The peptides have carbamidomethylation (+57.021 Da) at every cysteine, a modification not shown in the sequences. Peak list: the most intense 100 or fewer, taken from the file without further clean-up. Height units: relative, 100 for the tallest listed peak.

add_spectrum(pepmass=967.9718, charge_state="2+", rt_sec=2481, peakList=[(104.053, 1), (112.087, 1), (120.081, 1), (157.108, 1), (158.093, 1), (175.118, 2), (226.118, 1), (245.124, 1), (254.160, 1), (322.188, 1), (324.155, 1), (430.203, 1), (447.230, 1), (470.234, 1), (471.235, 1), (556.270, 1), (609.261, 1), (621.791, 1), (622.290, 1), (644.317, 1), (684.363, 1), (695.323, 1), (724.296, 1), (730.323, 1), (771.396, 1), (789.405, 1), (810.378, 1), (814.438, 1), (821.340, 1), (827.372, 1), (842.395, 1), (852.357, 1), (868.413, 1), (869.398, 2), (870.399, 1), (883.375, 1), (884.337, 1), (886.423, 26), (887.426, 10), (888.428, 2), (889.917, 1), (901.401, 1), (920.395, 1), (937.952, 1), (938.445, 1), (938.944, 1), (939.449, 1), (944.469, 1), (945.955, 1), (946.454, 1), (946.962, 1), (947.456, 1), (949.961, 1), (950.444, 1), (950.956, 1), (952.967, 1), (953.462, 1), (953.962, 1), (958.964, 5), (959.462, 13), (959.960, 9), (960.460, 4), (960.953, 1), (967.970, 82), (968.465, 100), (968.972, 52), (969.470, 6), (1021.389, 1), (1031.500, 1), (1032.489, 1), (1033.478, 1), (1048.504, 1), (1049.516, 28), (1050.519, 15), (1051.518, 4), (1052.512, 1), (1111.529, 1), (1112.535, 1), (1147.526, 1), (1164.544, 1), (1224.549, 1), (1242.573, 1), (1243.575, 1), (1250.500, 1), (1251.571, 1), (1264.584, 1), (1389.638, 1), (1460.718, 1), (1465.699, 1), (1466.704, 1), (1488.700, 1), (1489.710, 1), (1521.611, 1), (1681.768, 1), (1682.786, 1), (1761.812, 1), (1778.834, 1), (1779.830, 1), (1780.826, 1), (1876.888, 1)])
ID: no reliable match

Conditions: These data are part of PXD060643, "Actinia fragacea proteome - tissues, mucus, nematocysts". Organism of origin: Actinia fragacea. Experimental condition: material: nematocysts; extract: SDT buffer protein extract, trypsin digest. Digested with trypsin. The instrument in this experiment was Q Exactive HF.